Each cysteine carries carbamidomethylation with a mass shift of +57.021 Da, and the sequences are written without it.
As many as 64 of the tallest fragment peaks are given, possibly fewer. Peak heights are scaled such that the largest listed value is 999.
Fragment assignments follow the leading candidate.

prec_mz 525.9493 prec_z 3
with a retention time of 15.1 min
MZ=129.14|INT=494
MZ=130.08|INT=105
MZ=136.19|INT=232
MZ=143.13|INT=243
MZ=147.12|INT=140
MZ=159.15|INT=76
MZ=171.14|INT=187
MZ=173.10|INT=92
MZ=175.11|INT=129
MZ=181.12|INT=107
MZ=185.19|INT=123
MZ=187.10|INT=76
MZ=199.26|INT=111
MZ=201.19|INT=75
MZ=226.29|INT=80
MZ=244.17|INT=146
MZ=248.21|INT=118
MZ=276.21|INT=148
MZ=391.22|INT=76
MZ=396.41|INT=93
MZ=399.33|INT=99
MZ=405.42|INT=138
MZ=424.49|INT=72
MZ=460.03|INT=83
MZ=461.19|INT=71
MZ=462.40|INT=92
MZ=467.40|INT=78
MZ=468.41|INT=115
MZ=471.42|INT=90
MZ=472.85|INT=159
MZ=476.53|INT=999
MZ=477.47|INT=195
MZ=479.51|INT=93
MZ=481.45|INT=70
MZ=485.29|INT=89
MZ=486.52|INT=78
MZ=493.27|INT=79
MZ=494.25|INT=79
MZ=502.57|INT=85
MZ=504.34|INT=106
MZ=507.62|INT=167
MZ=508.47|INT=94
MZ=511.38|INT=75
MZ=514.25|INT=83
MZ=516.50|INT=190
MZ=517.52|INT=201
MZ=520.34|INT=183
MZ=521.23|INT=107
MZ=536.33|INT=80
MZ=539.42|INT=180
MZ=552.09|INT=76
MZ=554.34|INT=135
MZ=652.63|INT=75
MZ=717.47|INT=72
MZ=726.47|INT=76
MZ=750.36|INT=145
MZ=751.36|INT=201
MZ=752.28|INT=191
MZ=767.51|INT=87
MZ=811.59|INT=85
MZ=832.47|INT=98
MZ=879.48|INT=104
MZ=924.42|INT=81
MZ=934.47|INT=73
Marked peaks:
- a1, 129.14
- y1, 175.11
- y3, 399.33
- y7²⁺, 405.42
- b4, 468.41
- y4, 536.33
- b5, 539.42
- b7, 767.51
- y8, 924.42
Matches:
1. RVVLAIDGSEHSHR, very strong, 99%
Mods: none
Mass error: -1.1 ppm
Intensity explained: 16%
Order not shown by the fragments: R1-L4, G8-E10, S12-H13

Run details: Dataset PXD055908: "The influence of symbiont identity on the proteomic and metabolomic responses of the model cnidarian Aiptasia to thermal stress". Sample species: Exaiptasia diaphana. Recorded for this sample: material: host tissue fraction (symbionts removed). The enzyme used for digestion was trypsin. Acquisition: HCD on Orbitrap Fusion Lumos. Fragment tolerance: 0.5 m/z.